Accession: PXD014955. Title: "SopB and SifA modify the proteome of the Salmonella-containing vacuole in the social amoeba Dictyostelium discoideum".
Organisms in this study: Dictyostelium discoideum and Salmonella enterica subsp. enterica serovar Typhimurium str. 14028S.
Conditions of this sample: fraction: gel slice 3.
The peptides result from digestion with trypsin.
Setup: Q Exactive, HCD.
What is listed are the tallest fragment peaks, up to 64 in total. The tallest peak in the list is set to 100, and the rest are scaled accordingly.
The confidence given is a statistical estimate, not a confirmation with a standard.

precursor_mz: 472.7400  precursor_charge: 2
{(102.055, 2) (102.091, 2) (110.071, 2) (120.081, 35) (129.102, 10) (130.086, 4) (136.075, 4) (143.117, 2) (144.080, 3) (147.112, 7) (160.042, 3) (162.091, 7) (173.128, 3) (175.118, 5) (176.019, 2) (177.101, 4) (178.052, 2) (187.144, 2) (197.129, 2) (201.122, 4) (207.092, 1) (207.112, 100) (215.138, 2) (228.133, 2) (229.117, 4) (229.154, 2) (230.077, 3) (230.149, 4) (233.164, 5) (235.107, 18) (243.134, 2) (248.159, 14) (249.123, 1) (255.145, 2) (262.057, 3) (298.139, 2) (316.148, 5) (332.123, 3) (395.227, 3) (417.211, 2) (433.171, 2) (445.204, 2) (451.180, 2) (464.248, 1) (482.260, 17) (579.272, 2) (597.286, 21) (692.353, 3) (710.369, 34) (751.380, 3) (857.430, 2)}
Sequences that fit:
  SFIDSFTK, near certain, 99%
Calculated mass: 943.4651 Da | Error: +0.4 ppm | Intensity explained: 79% | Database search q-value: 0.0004 | Protein match: Aminopeptidase (psaB, Q55CY7) | Residues: 445-452 | Organism: Dictyostelium discoideum | Observed mass: 943.465 Da | Residues whose order the peaks leave open: none
Peak annotations: 207.112: a2; 120.081: immonium F; 710.369: y6; 597.286: y5; 235.107: b2; 482.260: y4; 248.159: y2; 129.102: y1-H2O; 147.112: y1; 316.148: internal-IDS; 230.149: y2-H2O; 130.086: y1-NH3; 229.117: internal-ID; 201.122: internal-ID-CO; 395.227: y3; 692.353: y6-H2O; 298.139: internal-IDS-H2O; 451.180: internal-DSFT; 857.430: y7; 445.204: b4-H2O; 579.272: y5-H2O; 464.248: y4-H2O; 249.123: internal-FT